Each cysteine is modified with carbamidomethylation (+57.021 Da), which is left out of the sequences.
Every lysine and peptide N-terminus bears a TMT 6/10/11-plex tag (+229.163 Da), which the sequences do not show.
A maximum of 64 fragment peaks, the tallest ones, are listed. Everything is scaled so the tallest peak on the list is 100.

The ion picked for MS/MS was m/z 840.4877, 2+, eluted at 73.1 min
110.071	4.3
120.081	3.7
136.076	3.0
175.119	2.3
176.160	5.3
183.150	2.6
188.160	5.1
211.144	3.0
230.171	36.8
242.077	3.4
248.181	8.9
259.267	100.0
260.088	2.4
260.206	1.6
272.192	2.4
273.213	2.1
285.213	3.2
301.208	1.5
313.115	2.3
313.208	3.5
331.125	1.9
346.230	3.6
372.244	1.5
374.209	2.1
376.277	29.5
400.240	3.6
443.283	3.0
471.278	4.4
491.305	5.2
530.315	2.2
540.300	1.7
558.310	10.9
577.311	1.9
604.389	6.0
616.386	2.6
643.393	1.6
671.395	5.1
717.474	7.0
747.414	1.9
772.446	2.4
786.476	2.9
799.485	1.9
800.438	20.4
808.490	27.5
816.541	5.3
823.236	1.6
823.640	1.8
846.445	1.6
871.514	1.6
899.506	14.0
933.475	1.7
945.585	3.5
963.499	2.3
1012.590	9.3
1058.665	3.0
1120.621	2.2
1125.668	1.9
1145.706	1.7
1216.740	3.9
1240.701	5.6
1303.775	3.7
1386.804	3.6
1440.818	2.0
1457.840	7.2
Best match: M[+15.9949]SASIEVLLDK, very strong
Calculated mass: 1678.9581 Da
Precursor error: +1.6 ppm
Intensity explained: 49%
Bonds covered: 10 of 10
Protein's organism: Bacillus subtilis
Order not shown by the fragments: none
Fragment ions: 230.171 is whole tag, 376.277 is y1+, 400.240 is b2-CH4SO+, 471.278 is b3-CH4SO+, 491.305 is y2+, 558.310 is b4-CH4SO+, 604.389 is y3+, 671.395 is b5-CH4SO+, 717.474 is y4+, 800.438 is b6-CH4SO+, 808.490 is parent-CH4SO++, 816.541 is y5+, 899.506 is b7-CH4SO+, 945.585 is y6+, 963.499 is b7+, 1012.590 is b8-CH4SO+, 1058.665 is y7+, 1145.706 is y8+, 1216.740 is y9+, 1240.701 is b10-CH4SO+, 1303.775 is y10+

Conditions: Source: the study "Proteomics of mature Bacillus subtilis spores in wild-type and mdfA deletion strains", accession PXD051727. Organism: Bacillus subtilis PY79. Recorded for this sample: strain: PY79; material: mature spores; extract: high pH reversed-phase peptide fraction; fraction: 4. The proteins had been digested by trypsin. Data acquired on Orbitrap Fusion.